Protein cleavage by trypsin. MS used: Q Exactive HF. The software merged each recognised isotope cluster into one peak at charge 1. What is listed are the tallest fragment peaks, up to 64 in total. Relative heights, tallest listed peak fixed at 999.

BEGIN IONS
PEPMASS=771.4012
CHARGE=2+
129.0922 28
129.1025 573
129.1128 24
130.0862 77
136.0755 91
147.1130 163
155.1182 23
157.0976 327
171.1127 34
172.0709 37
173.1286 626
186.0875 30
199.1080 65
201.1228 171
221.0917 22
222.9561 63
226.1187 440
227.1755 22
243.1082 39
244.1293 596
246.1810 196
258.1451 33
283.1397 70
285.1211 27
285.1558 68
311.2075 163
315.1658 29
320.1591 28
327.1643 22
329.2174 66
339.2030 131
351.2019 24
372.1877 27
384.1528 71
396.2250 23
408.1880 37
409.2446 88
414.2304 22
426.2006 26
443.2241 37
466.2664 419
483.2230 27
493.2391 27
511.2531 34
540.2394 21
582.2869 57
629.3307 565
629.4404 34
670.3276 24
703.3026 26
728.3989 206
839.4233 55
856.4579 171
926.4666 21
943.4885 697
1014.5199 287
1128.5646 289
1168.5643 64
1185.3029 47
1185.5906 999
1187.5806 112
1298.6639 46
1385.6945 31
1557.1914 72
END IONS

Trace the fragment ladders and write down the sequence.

For the precursor at m/z 771.4012 in charge state 2+, the neutral mass is 1540.788 Da.

y series, read from the C-terminus, starting from water plus a proton (19.018):
y1 147.1130: +128.0952 = K
y2 246.1810: +99.0680 = V
y3 409.2446: +163.0636 = Y
y4 466.2664: +57.0218 = G
y5 629.3307: +163.0643 = Y
y6 728.3989: +99.0682 = V
y7 856.4579: +128.0590 = Q
y8 943.4885: +87.0306 = S
y9 1014.5199: +71.0314 = A
y10 1128.5646: +114.0447 = N
y11 1185.5906: +57.0260 = G
y12 1298.6639: +113.0733 = L/I
y13 1385.6945: +87.0306 = S
Remaining mass between the last y ion and MH+: 156.10 = a gap consistent with R, or G + V

From the N-terminus, the b series, with one proton (1.007) as its origin:
b(n) 157.0976: +156.0903 = a gap consistent with R, or G + V
b(n) 244.1293: +87.0317 = S
b(n) 414.2304: +170.1011 = a gap consistent with A + V, or G + L/I

From these steps alone: [156.0903]SLGNASQVYGYVK. L is written for L/I.

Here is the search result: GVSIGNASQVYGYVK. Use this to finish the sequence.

- GV: calculated 156.090, observed 156.0903
The whole peptide comes to 1540.789 Da, against 1540.788 measured.

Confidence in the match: 0.99
Fragment ions: 147.1130 is y(1) | 246.1810 is y(2) | 409.2446 is y(3) | 466.2664 is y(4) | 629.3307 is y(5) | 728.3989 is y(6) | 856.4579 is y(7) | 943.4885 is y(8) | 1014.5199 is y(9) | 1128.5646 is y(10) | 1185.5906 is y(11) | 1298.6639 is y(12) | 1385.6945 is y(13) | 157.0976 is b(2) | 244.1293 is b(3) | 414.2304 is b(5) | 130.0862 is y(1)-NH3 | 839.4233 is y(7)-NH3 | 926.4666 is y(8)-NH3 | 1168.5643 is y(11)-NH3 | 226.1187 is b(3)-H2O | 339.2030 is b(4)-H2O | 396.2250 is b(5)-H2O | 511.2531 is b(6)-NH3 | 582.2869 is b(7)-NH3 | 129.1025 is a(2) | 171.1127 is internal IG | 172.0709 is internal GN | 173.1286 is internal SI-CO | 186.0875 is internal NA | 201.1228 is internal SI | 221.0917 is internal YG | 243.1082 is internal GNA | 258.1451 is internal SIG | 285.1558 is internal IGN | 315.1658 is internal SQV | 320.1591 is internal VYG | 372.1877 is internal SIGN | 384.1528 is internal YGY | 483.2230 is internal VYGY | 136.0755 is imm. Y